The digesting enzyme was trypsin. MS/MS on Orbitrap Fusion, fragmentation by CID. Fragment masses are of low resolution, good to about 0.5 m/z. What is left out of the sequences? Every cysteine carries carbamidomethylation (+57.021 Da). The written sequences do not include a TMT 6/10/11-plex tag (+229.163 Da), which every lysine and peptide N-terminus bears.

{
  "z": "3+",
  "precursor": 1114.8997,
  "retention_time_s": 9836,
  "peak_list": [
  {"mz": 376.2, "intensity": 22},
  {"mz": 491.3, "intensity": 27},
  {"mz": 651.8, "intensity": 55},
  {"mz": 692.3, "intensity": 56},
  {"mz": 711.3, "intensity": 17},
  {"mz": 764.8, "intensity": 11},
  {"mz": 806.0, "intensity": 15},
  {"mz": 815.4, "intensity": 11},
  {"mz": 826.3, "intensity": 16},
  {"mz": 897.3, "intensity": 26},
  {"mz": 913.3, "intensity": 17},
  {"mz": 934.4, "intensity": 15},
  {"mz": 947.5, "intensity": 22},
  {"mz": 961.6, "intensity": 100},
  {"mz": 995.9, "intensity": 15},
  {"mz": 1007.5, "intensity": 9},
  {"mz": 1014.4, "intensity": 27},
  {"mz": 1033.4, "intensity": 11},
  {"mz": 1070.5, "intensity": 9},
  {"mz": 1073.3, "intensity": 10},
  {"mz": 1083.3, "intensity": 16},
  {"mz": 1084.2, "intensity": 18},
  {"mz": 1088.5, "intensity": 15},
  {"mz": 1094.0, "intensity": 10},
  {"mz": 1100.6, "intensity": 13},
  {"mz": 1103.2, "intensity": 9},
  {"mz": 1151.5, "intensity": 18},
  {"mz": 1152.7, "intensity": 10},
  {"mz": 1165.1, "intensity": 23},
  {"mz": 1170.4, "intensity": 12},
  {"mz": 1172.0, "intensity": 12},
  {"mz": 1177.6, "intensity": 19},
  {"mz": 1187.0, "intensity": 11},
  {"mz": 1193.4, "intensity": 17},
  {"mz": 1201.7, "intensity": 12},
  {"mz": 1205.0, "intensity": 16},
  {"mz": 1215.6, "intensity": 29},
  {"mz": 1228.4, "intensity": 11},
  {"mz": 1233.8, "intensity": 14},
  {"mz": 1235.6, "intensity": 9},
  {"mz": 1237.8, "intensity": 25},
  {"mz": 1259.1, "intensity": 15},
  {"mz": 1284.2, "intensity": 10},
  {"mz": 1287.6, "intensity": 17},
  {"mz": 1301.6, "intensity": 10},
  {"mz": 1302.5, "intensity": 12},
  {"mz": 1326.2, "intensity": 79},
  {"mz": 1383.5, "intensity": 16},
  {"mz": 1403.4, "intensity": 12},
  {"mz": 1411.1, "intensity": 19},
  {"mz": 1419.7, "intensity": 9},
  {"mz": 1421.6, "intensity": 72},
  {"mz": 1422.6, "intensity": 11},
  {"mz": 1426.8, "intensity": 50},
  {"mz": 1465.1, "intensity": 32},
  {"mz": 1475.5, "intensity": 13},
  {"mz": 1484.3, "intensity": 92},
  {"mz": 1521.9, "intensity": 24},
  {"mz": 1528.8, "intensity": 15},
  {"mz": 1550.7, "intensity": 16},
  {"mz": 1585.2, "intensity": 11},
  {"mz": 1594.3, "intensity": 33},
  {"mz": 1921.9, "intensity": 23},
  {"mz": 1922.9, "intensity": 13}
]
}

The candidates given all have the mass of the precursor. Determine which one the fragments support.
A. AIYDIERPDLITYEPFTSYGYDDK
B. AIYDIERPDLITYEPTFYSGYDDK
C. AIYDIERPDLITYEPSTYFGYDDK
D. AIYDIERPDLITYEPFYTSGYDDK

Candidate D. Matched b and y ions by option: 27 for A, 27 for B, 26 for C and 31 for D.

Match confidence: 99%
Fragment ions: 376.2 [y1], 491.3 [y2], 651.8 [b9²⁺], 692.3 [b4], 711.3 [y10²⁺], 764.8 [b11²⁺], 815.4 [b12²⁺], 826.3 [y5], 897.3 [b13²⁺], 913.3 [y6], 934.4 [b6], 961.6 [b14²⁺], 1014.4 [y7], 1165.1 [b17²⁺], 1177.6 [y8], 1205.0 [y18²⁺], 1215.6 [b18²⁺], 1259.1 [b19²⁺], 1287.6 [b20²⁺], 1302.5 [b9], 1326.2 [y20²⁺], 1383.5 [y21²⁺], 1421.6 [y10], 1422.6 [y10+i], 1426.8 [b22²⁺], 1465.1 [y22²⁺], 1484.3 [b23²⁺], 1521.9 [y23²⁺], 1528.8 [b11], 1550.7 [y11], 1921.9 [b14], 1922.9 [b14+i]